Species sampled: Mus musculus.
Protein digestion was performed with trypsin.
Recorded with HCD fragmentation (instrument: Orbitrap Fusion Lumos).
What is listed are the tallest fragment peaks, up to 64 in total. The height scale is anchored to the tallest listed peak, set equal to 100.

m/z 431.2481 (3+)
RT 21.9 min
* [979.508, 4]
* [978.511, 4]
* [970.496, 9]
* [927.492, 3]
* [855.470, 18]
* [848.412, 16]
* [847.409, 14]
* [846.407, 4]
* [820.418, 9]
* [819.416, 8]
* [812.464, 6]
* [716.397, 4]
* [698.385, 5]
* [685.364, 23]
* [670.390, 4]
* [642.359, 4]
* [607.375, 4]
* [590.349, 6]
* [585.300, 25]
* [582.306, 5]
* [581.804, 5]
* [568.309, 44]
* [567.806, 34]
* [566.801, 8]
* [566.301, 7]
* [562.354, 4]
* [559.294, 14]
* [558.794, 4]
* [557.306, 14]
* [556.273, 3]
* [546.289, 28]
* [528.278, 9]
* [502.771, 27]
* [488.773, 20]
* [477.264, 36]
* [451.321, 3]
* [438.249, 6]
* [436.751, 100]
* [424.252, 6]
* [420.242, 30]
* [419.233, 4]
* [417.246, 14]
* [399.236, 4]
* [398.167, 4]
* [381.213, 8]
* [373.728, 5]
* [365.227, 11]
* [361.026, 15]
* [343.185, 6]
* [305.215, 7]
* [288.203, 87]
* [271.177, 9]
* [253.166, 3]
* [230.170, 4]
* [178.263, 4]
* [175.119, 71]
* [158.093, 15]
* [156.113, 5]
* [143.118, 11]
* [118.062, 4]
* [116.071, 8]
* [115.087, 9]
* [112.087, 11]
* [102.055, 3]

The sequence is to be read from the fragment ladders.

From precursor m/z 431.2481 and charge 3+, the neutral mass comes to 1290.722 Da.

y ladder from the C-terminus, baseline water + proton = 19.018:
y1 175.119: +156.101 = R
y2 288.203: +113.084 = L/I
y3 417.246: +129.043 = E
y4 546.289: +129.043 = E
From the last y ion up to MH+: 745.44 = an unread stretch

From a start of one proton (1.007), the b ions read from the N-terminal end:
b1 420.242: +419.235 = D with the terminal +304.21
b2 477.264: +57.022 = G
b3 590.349: +113.085 = L/I

The complement of y 546.289 lies 156.10 from b 590.349: R

Match = (+304.21)-DGLREEIR, mass (calc.) = 1290.722 Da. The steps do not tell L from I, so the letters chosen there are not shown by the ladders.

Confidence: 99%
Labelled peaks:
175.12 → y1+ +R
288.20 → y2+ +I
417.25 → y3+ +E
546.29 → y4+ +E
436.75 → y7++ +GLR
420.24 → b1+ +(+304.21)-D
477.26 → b2+ +G
590.35 → b3+ +L
373.73 → b4++ +R
438.25 → b5++ +E
502.77 → b6++ +E
158.09 → y1-NH3+
271.18 → y2-NH3+
399.24 → y3-H2O+
528.28 → y4-H2O+
685.36 → y5-NH3+
343.19 → y5-NH3++
855.47 → y7-NH3+
562.35 → a3+
102.06 → imm. E
112.09 → imm. R-NH3
305.22 → whole tag